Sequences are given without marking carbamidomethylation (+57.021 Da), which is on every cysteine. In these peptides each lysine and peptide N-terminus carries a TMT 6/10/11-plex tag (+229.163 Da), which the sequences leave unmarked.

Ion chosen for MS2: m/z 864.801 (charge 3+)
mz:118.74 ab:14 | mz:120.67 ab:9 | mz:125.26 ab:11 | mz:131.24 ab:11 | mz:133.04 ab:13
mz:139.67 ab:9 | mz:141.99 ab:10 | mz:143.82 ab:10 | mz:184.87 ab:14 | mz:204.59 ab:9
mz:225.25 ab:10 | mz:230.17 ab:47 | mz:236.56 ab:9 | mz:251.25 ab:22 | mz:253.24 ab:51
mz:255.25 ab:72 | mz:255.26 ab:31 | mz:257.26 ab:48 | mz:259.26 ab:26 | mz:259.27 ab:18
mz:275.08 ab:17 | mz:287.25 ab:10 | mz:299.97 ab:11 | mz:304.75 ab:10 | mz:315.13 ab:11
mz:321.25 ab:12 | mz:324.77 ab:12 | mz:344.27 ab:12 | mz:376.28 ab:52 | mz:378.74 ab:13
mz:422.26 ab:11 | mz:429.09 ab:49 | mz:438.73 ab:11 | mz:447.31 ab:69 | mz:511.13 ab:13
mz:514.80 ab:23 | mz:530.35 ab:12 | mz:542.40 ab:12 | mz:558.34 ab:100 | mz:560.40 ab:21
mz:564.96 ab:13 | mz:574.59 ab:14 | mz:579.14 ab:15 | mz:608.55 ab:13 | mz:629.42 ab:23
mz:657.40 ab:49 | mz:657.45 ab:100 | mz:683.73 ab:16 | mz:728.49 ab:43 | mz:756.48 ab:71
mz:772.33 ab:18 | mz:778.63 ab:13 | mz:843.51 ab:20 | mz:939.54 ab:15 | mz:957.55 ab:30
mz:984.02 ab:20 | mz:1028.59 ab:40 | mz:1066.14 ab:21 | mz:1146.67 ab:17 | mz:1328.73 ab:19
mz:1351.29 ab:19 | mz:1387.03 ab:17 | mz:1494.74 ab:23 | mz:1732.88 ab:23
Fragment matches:
ion	m/z
imm C(cam)	133.04
tag ion	230.17
internal-NC	275.08
y1	376.28
y2	447.31
a3	530.35
b3	558.34
y3	560.40
a4	629.42
b4	657.40
y4	657.45
y5	728.49
b5	756.48
b6	843.51
b7-18	939.54
b7	957.55
b8	1028.59
y14-17	1732.88
Best hit: SLQVVSNASCTTNCLAPLAK [secure, 99%]
Elemental formula: C104[13C]8H192N28[15N]2O35S2 | Intensity explained: 47% | Cleavages seen: 11 of 19 | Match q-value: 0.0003 | From protein: Glyceraldehyde-3-phosphate dehydrogenase (A0A3Q2G876) | Position in protein: 141-160 | Species: Cyprinodon variegatus | Precursor neutral mass: 2591.381 Da

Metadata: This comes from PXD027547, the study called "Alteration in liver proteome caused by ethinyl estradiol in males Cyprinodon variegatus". The sample comes from Cyprinodon variegatus. Sample conditions: run type: fraction series; material: liver; sex: male; TMT mix: 5 ethinyl estradiol 100 ng/L pools and 5 solvent control (DMSO) pools; time: 7 days exposure. Proteolytic enzyme: trypsin. Spectra were acquired on LTQ Orbitrap Elite.